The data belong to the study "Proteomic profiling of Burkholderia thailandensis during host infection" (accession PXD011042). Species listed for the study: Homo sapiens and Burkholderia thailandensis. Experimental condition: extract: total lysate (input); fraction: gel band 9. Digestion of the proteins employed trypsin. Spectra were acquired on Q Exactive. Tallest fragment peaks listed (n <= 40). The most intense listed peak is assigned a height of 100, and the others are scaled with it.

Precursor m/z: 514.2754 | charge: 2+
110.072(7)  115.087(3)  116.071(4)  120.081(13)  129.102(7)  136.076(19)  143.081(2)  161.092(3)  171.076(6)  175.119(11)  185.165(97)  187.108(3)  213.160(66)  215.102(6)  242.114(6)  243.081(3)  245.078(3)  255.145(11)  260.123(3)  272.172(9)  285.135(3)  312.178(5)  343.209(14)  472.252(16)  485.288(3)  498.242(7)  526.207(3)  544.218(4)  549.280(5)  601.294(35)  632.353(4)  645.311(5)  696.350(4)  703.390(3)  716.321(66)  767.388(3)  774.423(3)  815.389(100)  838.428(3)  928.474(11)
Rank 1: VLVDEEAPR [near certain, 99%]
Elemental formula: C44H74N12O16; Error: +1.6 ppm; Cleavages seen: 8 of 8; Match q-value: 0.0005; From protein: Arginine--tRNA ligase (argS, Q2T1N6); Residues: 557-565
Fragment ions:
110.072(7) [none]  115.087(3) [none]  116.071(4) [none]  120.081(13) [none]  129.102(7) [none]  136.076(19) [none]  143.081(2) [none]  161.092(3) [none]  171.076(6) [none]  175.119(11) [y1]  185.165(97) [a2]  187.108(3) [int(VD-28)]  213.160(66) [b2]  215.102(6) [int(VD)]  242.114(6) [none]  243.081(3) [none]  245.078(3) [int(DE)]  255.145(11) [y2-17]  260.123(3) [none]  272.172(9) [y2]  285.135(3) [none]  312.178(5) [none]  343.209(14) [y3]  472.252(16) [y4]  485.288(3) [none]  498.242(7) [none]  526.207(3) [none]  544.218(4) [none]  549.280(5) [none]  601.294(35) [y5]  632.353(4) [none]  645.311(5) [none]  696.350(4) [none]  703.390(3) [none]  716.321(66) [y6]  767.388(3) [none]  774.423(3) [none]  815.389(100) [y7]  838.428(3) [none]  928.474(11) [y8]